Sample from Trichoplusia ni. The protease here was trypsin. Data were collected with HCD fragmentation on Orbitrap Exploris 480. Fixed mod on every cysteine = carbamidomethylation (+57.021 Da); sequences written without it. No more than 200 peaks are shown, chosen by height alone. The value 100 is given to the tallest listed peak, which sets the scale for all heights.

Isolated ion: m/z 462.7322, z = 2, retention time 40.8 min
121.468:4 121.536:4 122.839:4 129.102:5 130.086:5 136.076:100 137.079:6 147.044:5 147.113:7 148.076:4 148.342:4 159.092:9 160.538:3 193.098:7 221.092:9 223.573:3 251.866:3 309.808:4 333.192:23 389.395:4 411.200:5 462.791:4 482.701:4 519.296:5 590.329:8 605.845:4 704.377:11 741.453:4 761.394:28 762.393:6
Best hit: YGNASVWK
Estimated confidence: firm, 99%
Modifications: none | Molecular formula: C43H61N11O12 | Mass error: -0.3 ppm | Backbone bonds with an ion: 6 of 7 | Protein's organism: Trichoplusia ni | Precursor neutral mass: 923.450 Da | Order not shown by the fragments: S5-V6
Peak assignments: 147.113 -> y1; 333.192 -> y2; 519.296 -> y4; 590.329 -> y5; 704.377 -> y6; 761.394 -> y7; 221.092 -> b2; 129.102 -> y1-H2O; 130.086 -> y1-NH3; 193.098 -> a2; 136.076 -> Y immonium; 159.092 -> W immonium; 137.079 -> Y immonium M+1; 762.393 -> y7 M+1